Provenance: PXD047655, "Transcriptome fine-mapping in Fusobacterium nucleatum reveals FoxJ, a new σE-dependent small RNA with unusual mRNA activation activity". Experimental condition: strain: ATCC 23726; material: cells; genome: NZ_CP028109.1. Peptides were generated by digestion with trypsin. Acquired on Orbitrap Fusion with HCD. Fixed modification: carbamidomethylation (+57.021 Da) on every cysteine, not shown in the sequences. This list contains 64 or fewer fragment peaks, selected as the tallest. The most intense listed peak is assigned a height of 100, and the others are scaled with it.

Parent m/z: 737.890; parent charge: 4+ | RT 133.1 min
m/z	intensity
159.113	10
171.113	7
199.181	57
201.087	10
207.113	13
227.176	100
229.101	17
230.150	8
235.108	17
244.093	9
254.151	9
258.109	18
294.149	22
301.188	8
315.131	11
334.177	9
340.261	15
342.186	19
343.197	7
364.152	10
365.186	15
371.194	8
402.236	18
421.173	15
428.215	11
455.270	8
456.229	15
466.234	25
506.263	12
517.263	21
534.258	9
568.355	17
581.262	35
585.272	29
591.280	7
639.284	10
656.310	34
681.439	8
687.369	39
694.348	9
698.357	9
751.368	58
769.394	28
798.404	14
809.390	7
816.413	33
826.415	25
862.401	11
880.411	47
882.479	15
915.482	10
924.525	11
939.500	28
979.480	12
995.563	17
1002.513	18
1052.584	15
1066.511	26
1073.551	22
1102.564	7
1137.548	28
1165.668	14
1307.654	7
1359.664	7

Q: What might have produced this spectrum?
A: ILIPMINEAIGIYAEGIASVEGIDTAM[Oxidation]K
How sure: firm, 99%
Next best: none found

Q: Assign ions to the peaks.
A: 227.18 b2 | 751.37 y7 | 199.18 a2 | 880.41 y8 | 687.37 y7-CH4SO | 581.26 y5 | 656.31 internal PMINEA | 816.41 y8-CH4SO | 585.27 internal PMINE | 1137.55 y11 | 1066.51 y10 | 466.23 y4 | 294.15 y2 | 1073.55 y11-CH4SO | 517.26 y5-CH4SO | 342.19 internal IPM | 1002.51 y10-CH4SO | 258.11 internal AEG | 402.24 y4-CH4SO | 995.56 b9 | 235.11 internal YA | 568.36 b5 | 229.10 internal PM | 456.23 internal PMIN | 340.26 b3 | 421.17 internal YAEG | 365.19 y3 | 1165.67 b11 | 207.11 internal YA-CO | 979.48 y9 | 428.22 internal INEA | 924.53 b8 | 862.40 y8-H2O | 315.13 internal NEA | 201.09 internal EA | 364.15 internal YAE | 915.48 y9-CH4SO | 334.18 internal GIY | 694.35 y6 | 244.09 internal NE | 371.19 internal EAIG | 301.19 y3-CH4SO | 230.15 y2-CH4SO | 681.44 b6 | 455.27 internal LIPM | 171.11 internal IG | 1307.65 y13

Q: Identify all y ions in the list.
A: y2, y3, y4, y5, y6, y7, y8, y9, y10, y11 and y13.

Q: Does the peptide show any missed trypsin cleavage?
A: The peptide contains none.